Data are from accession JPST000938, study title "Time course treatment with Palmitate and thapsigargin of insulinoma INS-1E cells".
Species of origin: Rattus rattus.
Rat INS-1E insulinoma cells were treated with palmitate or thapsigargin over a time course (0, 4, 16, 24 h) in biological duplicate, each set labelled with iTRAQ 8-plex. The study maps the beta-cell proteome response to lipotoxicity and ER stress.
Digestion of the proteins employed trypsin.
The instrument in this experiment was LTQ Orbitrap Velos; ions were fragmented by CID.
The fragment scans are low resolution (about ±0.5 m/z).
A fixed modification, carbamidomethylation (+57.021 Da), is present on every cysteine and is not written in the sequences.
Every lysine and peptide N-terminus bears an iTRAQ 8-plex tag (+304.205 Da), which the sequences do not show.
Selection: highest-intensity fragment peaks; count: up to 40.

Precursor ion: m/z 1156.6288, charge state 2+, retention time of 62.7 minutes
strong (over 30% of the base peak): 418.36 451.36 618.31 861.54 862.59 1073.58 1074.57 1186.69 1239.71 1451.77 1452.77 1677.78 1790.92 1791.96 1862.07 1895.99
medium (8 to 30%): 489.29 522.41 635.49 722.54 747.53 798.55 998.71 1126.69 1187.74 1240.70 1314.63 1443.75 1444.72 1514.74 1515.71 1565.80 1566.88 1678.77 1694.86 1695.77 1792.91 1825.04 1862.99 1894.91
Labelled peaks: y(1) +K = 451.36, y(2) +A = 522.41, y(3) +I = 635.49, y(4) +Y = 798.55, y(6) +EA = 998.71, y(7) +Q = 1126.69, y(8) +L = 1239.71, y(10) +PD = 1451.77, y(11) +N = 1565.80, y(12) +E = 1694.86, y(14) +AE = 1894.91, b(1) +L = 418.36, b(2) +A = 489.29, b(3) +E = 618.31, b(4) +E = 747.53, b(5) +N = 861.54, b(7) +PD = 1073.58, b(8) +L = 1186.69, b(9) +Q = 1314.63, b(10) +E = 1443.75, b(11) +A = 1514.74, b(12) +Y = 1677.78, b(13) +I = 1790.92, b(14) +A = 1862.07, b(5) isotope = 862.59, b(7) isotope = 1074.57, b(8) isotope = 1187.74, y(8) isotope = 1240.70, b(10) isotope = 1444.72, y(10) isotope = 1452.77, b(11) isotope = 1515.71, y(11) isotope = 1566.88, b(12) isotope = 1678.77, y(12) isotope = 1695.77, b(13) isotope = 1791.96, b(14) isotope = 1862.99
Proposed sequence: LAEENPDLQEAYIAK
Match probability: 99%
Mods: only the fixed ones
Chemical formula: C89[13C]14H166N24[15N]2O33
Theoretical neutral mass: 2311.2521 Da
Precursor error: -3.9 ppm
Intensity explained: 94%
Cleavages seen: 13 of 14
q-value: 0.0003
From protein: Ganglioside-induced differentiation-associated protein 1 (Gdap1, D4A5X7)
Protein positions: 238-252